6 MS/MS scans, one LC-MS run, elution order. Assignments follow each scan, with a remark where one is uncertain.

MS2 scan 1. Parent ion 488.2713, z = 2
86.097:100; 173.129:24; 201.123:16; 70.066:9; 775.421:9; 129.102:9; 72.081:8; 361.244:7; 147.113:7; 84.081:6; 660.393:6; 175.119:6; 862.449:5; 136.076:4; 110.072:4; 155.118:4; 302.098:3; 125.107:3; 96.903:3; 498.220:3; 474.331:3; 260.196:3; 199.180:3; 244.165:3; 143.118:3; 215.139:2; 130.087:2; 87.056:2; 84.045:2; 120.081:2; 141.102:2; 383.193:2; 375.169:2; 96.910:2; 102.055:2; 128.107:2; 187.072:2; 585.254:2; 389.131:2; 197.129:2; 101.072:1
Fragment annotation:
147.113: y1
260.196: y2
361.244: y3
474.331: y4
660.393: y6
775.421: y7
862.449: y8
201.123: b2
129.102: y1-18
130.087: y1-17
173.129: a2
187.072: int. GE
197.129: int. IT-18
215.139: int. IT
302.098: int. N(+0.98)GE
389.131: int. SN(+0.98)GE
84.045: imm(E-18)
84.081: imm(K-17)
86.097: imm(L/I)
102.055: imm(E)
Assignment: LSN(+0.98)GEITLK
Reliability: confident, 99%
Theoretical neutral mass: 974.5284 Da; Stretches of unproven order: G4-E5

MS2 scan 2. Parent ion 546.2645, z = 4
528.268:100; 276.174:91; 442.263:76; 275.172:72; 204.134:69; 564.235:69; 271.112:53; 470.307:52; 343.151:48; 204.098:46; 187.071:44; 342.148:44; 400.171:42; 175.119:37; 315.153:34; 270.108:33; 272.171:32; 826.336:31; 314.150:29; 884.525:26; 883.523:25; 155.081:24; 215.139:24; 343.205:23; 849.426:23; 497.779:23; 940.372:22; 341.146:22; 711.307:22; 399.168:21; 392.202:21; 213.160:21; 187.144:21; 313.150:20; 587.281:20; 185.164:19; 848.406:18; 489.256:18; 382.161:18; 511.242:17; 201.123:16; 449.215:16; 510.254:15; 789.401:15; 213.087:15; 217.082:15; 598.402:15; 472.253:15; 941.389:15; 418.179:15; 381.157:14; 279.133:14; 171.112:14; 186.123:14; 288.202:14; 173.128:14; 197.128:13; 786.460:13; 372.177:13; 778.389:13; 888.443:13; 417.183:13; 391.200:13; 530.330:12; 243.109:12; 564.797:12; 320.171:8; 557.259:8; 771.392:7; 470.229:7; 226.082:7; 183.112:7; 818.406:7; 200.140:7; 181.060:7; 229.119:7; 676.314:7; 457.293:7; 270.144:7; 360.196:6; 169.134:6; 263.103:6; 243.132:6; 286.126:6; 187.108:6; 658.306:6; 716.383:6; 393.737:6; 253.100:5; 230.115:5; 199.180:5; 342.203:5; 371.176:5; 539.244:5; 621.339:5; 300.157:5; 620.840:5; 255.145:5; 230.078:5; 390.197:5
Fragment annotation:
175.119: y1
470.307: y4
598.402: y5
200.140: y5^3+
786.460: y7
393.737: y7^2+
883.523: y8
442.263: y8^2+
620.840: y11^2+
320.171: b2
449.215: b3
564.235: b4
711.307: b5
826.336: b6
940.372: b7
497.779: y9-18^2+
621.339: y11^2+ M+1
884.525: y8 M+1
Assignment: RYEDFDNLDEPGMKPVVR as its M+2 isotope
Reliability: leaning, 65%
Runners-up: RYEDFDN(+0.98)LDEPGMKPVVR as its M+1 isotope [doubtful, 25%]

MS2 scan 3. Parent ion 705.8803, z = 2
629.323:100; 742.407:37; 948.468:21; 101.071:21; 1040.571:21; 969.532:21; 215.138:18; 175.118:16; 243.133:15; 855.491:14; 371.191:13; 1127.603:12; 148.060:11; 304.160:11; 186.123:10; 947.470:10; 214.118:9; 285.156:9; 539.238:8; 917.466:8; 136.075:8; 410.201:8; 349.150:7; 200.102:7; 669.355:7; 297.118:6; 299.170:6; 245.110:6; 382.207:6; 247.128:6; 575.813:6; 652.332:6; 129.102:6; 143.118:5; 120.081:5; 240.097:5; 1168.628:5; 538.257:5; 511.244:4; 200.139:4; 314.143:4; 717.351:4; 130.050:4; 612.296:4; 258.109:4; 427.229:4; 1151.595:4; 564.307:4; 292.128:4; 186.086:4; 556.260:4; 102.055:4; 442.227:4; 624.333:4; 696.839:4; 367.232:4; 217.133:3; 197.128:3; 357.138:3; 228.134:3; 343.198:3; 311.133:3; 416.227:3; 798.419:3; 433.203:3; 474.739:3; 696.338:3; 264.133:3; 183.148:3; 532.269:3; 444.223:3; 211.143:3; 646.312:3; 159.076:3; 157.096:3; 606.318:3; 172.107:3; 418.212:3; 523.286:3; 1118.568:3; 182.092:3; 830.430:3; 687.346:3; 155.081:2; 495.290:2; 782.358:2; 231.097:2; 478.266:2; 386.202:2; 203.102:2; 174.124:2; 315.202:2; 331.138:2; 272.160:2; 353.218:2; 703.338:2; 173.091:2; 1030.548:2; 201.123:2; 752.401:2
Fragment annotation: -
Assignment: unknown

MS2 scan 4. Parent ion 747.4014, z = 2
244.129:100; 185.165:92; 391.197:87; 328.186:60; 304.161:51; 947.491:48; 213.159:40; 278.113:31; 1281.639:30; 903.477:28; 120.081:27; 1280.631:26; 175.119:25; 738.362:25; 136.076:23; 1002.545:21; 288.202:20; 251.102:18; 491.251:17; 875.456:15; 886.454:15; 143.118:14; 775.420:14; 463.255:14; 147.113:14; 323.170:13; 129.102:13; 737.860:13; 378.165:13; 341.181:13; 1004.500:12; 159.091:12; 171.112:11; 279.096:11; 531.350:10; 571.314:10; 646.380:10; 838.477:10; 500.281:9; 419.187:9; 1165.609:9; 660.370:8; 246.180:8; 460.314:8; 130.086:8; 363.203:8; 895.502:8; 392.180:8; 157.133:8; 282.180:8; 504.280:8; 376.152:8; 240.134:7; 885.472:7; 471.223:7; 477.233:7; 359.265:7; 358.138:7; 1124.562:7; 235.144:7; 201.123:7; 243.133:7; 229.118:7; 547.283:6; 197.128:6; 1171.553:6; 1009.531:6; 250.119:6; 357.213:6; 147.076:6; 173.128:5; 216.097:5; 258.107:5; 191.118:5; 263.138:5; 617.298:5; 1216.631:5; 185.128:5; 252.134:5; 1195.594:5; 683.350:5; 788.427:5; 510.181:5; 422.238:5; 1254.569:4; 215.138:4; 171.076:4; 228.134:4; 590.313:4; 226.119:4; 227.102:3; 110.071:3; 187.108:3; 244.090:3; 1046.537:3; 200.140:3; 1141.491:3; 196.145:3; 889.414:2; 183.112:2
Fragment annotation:
147.113: y1
246.180: y2
359.265: y3
460.314: y4
531.350: y5
646.380: y6
775.420: y7
903.477: y8
1002.545: y9
1165.609: y10
1280.631: y11
213.159: b2
328.186: b3
491.251: b4
590.313: b5
129.102: y1-18
130.086: y1-17
885.472: y8-18
886.454: y8-17
185.165: a2
463.255: a4
378.165: int. DYV
391.197: int. YVQ
392.180: int. IDY
136.076: imm(Y)
1281.639: y11 M+1
Assignment: VIDYVQEDATLVK as its M+1 isotope
Reliability: confident, 99%
Theoretical neutral mass: 1491.7821 Da; Stretches of unproven order: V1-I2

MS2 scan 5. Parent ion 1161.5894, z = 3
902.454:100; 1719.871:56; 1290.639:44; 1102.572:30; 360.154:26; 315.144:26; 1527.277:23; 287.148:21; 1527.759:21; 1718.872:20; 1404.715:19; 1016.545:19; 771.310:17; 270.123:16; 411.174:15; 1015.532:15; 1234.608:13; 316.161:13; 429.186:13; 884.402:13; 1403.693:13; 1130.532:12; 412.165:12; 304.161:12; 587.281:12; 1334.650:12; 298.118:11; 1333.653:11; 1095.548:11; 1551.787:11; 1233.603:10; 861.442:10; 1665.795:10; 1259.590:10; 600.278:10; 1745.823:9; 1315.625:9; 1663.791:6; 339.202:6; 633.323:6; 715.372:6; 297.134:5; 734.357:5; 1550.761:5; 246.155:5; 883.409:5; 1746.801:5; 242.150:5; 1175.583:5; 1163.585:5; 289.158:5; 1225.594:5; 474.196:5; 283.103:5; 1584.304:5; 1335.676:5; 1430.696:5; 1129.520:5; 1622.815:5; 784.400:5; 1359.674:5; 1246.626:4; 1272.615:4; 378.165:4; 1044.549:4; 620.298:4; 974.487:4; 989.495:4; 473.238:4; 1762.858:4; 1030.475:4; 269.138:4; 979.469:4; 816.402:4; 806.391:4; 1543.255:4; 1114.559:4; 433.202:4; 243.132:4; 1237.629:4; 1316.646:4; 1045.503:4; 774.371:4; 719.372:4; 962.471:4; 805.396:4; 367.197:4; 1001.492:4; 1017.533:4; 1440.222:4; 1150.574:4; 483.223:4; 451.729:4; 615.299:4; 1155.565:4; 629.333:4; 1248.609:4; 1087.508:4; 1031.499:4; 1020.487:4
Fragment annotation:
304.161: y2
433.202: y3
633.323: y5
734.357: y6
805.396: y7
902.454: y8
451.729: y8^2+
1015.532: y9
1102.572: y10
1233.603: y11
1290.639: y12
1403.693: y13
1550.761: y14
1718.872: y16
315.144: b2
429.186: b3
1095.548: b18^2+
615.299: y5-18
1272.615: y12-18
297.134: b2-18
298.118: b2-17
411.174: b3-18
412.165: b3-17
771.310: b6-17
883.409: b7-18
884.402: b7-17
1030.475: b8-18
1130.532: b9-17
1259.590: b10-17
287.148: a2
243.132: int. IE
316.161: int. PAF
360.154: int. PFD
473.238: int. PFDL
474.196: int. NPFD
719.372: int. PFDLFV
1234.608: y11 M+1
1719.871: y16 M+1
Assignment: QWNPFDLFVEEDKLPAFLGMSLPATSIEER as its M+3 isotope
Reliability: fairly confident, 90%
Theoretical neutral mass: 3478.7119 Da; Stretches of unproven order: Q1-W2, P4-L14, P15-A16, S26-I27, E29-R30

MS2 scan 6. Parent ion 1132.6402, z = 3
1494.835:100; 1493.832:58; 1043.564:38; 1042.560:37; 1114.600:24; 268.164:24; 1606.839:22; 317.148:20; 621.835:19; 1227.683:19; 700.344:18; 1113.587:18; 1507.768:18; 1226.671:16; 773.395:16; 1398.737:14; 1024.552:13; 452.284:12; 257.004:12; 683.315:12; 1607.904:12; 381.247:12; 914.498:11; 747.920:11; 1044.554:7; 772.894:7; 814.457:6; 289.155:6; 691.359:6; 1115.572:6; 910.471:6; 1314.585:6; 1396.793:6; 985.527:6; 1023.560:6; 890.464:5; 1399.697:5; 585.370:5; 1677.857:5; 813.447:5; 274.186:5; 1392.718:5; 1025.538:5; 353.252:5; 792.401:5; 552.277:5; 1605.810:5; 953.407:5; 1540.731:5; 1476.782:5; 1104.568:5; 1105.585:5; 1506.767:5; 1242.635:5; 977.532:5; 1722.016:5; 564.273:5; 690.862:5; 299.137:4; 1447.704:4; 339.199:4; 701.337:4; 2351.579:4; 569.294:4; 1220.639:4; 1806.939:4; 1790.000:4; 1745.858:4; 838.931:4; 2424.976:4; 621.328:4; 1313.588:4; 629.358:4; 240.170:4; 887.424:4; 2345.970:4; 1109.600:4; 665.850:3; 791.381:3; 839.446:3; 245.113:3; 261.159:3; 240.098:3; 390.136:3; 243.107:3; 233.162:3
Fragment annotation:
274.186: y2
585.370: y5
813.447: y7
914.498: y8
985.527: y9
1042.560: y10
1113.587: y11
1226.671: y12
1396.793: y14
1493.832: y15
569.294: b6
700.344: b7
910.471: b9
1023.560: b10
1024.552: y10-18
1025.538: y10-17
1476.782: y15-17
552.277: b6-17
683.315: b7-17
243.107: int. QGG
268.164: int. LPG
381.247: int. ILPG
452.284: int. PGIIA
629.358: int. PIIFAS
814.457: y7 M+1
1043.564: y10 M+1
1114.600: y11 M+1
1227.683: y12 M+1
1494.835: y15 M+1
Assignment: LNQGGVMPIIFASSFLILPGIIAGATNNPTLVR as its M+1 isotope
Reliability: fairly confident, 90%
Theoretical neutral mass: 3393.8847 Da; Stretches of unproven order: L1-V6, P8-I9, F11-L18, G20-I21, P29-L31, V32-R33

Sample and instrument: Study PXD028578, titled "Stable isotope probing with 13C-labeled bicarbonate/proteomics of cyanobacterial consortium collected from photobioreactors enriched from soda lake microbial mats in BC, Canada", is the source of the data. Sample conditions: organism: cyanobacterial consortium (Candidatus Phormidium alkaliphilum with heterotrophic bacteria); material: cell pellet; treatment: 13C-bicarbonate (2% 13C); setting: stirred photobioreactor, 16:8 h light:dark. enzyme=trypsin. Peptides were fragmented with HCD and the spectra were recorded on Q Exactive.